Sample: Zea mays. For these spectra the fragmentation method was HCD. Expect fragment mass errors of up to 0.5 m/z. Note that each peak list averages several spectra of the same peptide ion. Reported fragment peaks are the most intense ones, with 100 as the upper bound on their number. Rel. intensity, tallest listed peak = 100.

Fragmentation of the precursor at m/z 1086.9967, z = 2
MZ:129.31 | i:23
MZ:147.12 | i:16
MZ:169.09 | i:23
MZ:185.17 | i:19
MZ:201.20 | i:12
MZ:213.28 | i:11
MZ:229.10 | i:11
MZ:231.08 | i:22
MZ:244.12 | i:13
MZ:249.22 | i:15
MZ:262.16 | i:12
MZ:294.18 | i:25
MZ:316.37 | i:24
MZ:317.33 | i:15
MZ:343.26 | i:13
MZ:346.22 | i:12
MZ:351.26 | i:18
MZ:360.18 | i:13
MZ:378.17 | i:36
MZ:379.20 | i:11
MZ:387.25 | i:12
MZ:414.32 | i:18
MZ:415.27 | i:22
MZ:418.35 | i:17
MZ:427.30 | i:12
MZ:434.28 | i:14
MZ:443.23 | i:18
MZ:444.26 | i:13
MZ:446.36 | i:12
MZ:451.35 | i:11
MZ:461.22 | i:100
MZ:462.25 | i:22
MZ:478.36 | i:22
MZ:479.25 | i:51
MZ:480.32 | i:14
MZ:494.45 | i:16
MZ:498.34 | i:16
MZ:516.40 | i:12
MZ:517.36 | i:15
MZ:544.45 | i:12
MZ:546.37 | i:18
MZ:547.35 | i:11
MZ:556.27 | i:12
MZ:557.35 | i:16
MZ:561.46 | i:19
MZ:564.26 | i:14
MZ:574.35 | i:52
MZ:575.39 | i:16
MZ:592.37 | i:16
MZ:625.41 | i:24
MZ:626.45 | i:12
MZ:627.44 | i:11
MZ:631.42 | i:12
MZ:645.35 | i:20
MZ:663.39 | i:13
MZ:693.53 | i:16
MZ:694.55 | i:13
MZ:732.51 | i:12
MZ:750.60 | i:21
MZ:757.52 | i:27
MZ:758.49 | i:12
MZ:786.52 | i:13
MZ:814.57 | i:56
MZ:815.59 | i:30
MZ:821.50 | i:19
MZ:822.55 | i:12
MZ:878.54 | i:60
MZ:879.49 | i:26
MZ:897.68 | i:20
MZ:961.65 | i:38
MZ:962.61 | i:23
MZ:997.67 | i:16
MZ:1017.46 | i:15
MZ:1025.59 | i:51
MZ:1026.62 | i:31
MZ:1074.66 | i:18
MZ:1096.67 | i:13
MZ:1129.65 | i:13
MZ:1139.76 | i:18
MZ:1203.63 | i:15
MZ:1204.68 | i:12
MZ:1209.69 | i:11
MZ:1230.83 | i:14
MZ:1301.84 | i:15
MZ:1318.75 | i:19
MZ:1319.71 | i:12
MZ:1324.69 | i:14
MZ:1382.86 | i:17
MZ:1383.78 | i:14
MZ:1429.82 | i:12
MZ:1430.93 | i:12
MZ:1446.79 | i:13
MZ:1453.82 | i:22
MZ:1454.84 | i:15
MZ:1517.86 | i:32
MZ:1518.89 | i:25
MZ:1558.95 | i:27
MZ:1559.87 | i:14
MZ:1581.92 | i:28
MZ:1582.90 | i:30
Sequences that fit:
1. DDM(+15.99)TIAQDEIFGPVM(+15.99)ALM(+15.99)K (0.99)
Formula: C92H149N21O33S3; Theoretical neutral mass: 2171.9789 Da; Bond coverage: 13 of 18
Marked peaks: {"147.12": "y1", "231.08": "b2", "294.18": "y2", "360.18": "b3-H2O", "378.17": "b3", "379.20": "b3 isotope", "461.22": "b4-H2O", "462.25": "b4-H2O isotope", "478.36": "y4", "479.25": "b4", "480.32": "b4 isotope", "564.26": "a5", "574.35": "b5-H2O", "575.39": "b5-H2O isotope", "592.37": "b5", "625.41": "y5", "626.45": "y5 isotope", "645.35": "b6-H2O", "663.39": "b6", "821.50": "y7", "822.55": "y7 isotope", "878.54": "y8", "879.49": "y8 isotope", "1017.46": "b9-H2O", "1025.59": "y9", "1026.62": "y9 isotope", "1324.69": "a12", "1382.86": "y12", "1383.78": "y12 isotope", "1581.92": "y14", "1582.90": "y14 isotope"}